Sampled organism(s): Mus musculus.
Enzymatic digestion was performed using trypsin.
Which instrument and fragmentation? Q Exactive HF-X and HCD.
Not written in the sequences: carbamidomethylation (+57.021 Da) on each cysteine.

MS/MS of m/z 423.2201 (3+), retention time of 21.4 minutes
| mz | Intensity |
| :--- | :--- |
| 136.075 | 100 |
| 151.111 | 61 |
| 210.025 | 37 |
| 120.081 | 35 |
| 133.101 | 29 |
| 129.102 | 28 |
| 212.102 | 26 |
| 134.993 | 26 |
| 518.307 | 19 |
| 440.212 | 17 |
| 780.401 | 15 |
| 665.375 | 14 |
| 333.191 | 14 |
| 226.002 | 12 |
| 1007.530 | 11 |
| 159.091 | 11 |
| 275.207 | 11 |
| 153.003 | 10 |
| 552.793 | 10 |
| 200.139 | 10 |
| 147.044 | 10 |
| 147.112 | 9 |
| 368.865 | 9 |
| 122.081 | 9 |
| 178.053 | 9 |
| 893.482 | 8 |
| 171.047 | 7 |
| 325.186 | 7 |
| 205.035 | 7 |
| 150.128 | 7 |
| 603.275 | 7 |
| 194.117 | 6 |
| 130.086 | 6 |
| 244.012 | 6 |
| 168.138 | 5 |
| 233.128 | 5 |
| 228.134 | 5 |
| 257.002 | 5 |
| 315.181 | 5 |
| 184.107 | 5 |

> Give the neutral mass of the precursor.
1266.638 Da, obtained as 3 × (m/z − 1.00728).

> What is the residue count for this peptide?
It contains 10 residues.

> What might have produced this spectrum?
YPNLDFGWKK
Reliability: firm, 99%
Next best: none

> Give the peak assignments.
147.112 → y1
275.207 → y2
518.307 → y4
665.375 → y5
333.191 → y5^2
780.401 → y6
893.482 → y7
1007.530 → y8
552.793 → y9^2
368.865 → y9^3
603.275 → b5
129.102 → y1-H2O
130.086 → y1-NH3
233.128 → a2
184.107 → PN-CO internal
200.139 → NL-CO internal
212.102 → PN internal
228.134 → NL internal
315.181 → WK internal
325.186 → PNL internal
440.212 → PNLD internal
120.081 → Imm-F
136.075 → Imm-Y
159.091 → Imm-W